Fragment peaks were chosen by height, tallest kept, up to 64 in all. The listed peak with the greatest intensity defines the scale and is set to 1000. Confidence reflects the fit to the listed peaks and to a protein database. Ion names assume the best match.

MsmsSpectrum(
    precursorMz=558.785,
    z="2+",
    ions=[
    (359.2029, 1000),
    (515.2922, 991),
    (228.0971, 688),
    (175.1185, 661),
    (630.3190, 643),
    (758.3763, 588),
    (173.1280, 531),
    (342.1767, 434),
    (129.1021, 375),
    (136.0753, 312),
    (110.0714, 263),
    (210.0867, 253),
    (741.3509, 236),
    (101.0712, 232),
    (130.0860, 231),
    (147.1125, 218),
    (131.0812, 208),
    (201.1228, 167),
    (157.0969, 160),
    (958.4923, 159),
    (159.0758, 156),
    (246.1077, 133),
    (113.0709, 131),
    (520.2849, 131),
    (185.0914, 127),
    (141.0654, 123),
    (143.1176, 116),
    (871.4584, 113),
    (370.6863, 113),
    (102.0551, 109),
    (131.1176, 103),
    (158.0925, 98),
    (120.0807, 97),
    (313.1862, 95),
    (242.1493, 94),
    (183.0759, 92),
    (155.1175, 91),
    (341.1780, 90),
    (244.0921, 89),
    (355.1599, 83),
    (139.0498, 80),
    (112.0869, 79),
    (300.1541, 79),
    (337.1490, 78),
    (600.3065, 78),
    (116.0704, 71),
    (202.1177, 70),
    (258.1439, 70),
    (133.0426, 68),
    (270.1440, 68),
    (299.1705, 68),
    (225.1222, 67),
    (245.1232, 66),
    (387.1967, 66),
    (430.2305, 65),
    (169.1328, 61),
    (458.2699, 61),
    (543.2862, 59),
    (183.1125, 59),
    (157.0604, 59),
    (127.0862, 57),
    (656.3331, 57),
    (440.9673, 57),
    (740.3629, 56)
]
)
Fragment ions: 101.0712 = immonium Q | 112.0869 = immonium R-NH3 | 129.1021 = internal-GV-CO | 131.0812 = a2 | 141.0654 = b2-H2O | 157.0969 = internal-GV | 158.0925 = y1-NH3 | 159.0758 = b2 | 173.1280 = internal-SL-CO | 175.1185 = y1 | 183.1125 = internal-SL-H2O | 185.0914 = internal-PS | 201.1228 = internal-SL | 228.0971 = b3-H2O | 242.1493 = internal-LQ | 244.0921 = internal-QD | 245.1232 = y2-NH3 | 246.1077 = b3 | 341.1780 = b4-H2O | 342.1767 = y3-NH3 | 359.2029 = y3 | 370.6863 = y7-H2O^2 | 458.2699 = y4 | 515.2922 = y5 | 630.3190 = y6 | 871.4584 = y8 | 958.4923 = y9
Peptide call: ASSLQDGVPSR (0.99)
PTMs: none | Elemental formula: C45H77N15O18 | Intensity explained: 63% | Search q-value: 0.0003 | Observed mass: 1115.555 Da | Termini: one end was not made by the enzyme

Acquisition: The sample derives from Rattus norvegicus. Experimental condition: method: nanoLC-MS/MS, data-dependent acquisition, label-free. The digesting enzyme was trypsin.